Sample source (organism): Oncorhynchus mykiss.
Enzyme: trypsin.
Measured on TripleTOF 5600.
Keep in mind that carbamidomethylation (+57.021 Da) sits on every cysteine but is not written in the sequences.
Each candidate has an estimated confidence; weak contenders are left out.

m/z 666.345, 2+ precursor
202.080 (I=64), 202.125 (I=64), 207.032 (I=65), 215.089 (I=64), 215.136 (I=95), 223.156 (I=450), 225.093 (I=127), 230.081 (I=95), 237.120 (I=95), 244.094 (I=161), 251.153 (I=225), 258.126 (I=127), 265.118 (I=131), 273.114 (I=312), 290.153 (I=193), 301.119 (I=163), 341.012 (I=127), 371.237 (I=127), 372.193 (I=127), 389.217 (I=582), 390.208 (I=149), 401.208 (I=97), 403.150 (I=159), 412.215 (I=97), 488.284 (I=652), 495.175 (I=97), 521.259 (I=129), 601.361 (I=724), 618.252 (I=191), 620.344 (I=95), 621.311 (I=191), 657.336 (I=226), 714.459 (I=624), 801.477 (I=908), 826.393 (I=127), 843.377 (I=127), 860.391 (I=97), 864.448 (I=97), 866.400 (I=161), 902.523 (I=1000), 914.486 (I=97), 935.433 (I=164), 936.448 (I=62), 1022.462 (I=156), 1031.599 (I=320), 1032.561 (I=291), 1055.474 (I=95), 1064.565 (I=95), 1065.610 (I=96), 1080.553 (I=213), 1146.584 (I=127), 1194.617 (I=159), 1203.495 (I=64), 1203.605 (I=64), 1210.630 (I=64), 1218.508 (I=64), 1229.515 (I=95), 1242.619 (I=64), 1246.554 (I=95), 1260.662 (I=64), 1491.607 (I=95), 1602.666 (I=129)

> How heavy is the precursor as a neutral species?
1330.675 Da, obtained as 2 × (m/z − 1.00728).

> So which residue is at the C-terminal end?
R (arginine).

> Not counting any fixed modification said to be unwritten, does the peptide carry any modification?
No modifications to list.

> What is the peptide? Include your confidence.
AGGDETSLLVVDR
Match probability: 0.99
Other candidates: none

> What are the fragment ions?
m/z 301.119: b4
m/z 372.193: y3-NH3
m/z 389.217: y3
m/z 488.284: y4
m/z 601.361: y5
m/z 657.336: parent-H2O++
m/z 714.459: y6
m/z 801.477: y7
m/z 826.393: b9-H2O
m/z 902.523: y8
m/z 1146.584: y10
m/z 1203.605: y11
m/z 1242.619: y12-H2O
m/z 1260.662: y12

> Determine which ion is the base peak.
Assignment for m/z 902.523: y8, i.e. the last 8 residues (TSLLVVDR), charge 1+.

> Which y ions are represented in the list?
y3, y4, y5, y6, y7, y8, y10, y11 and y12.

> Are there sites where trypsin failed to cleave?
No.

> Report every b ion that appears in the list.
b4.